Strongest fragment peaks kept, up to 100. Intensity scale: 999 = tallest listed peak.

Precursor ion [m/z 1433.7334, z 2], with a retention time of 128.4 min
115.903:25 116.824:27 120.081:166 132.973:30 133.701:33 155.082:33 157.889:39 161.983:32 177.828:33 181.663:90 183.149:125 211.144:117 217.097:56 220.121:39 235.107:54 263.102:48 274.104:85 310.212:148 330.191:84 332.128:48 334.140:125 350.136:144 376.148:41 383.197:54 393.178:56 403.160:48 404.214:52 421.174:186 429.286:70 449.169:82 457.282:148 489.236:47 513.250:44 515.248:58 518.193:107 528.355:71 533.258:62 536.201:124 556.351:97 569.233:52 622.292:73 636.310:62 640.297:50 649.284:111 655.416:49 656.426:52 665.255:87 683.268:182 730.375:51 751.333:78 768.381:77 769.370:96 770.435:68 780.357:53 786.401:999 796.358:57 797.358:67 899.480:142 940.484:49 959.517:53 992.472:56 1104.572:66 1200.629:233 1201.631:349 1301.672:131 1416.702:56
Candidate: FSDAFDIPLVFVVDTPGFLPGVEQEK
Posterior probability: 90%
Modified residues: none
Chemical formula: C136H200N28O40
Theoretical neutral mass: 2865.4477 Da
Matched intensity: 65%
Cleavages seen: 12 of 25
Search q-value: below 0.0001
Organism: Mycobacterium tuberculosis
Order taken from the database: F1-S2, F5-D6, P8-V13, P16-F18, P20-V22, Q24-K26
Identified fragments:
120.081	F immonium
155.082	internal PG
183.149	internal IP-28
211.144	internal IP
217.097	b(2)-18
235.107	b(2)
263.102	internal FD
274.104	internal SDA
310.212	internal PLV
332.128	b(3)-18
334.140	internal DAF
350.136	b(3)
393.178	a(4)
403.160	b(4)-18
404.214	y(3)
421.174	b(4)
449.169	internal DAFD
457.282	internal PLVF
515.248	y(4)-18
533.258	y(4)
556.351	internal PLVFV
640.297	internal PGVEQE
655.416	internal PLVFVV
665.255	b(6)-18
683.268	b(6)
768.381	y(7)-18
769.370	y(7)-17
786.401	y(7)
796.358	b(7)
899.480	y(8)
1200.629	y(11)
1301.672	y(12)
1416.702	y(13)

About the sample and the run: The specimen is from Mycobacterium tuberculosis H37Rv. The proteins underwent trypsin digestion. Instrument used: Orbitrap Eclipse.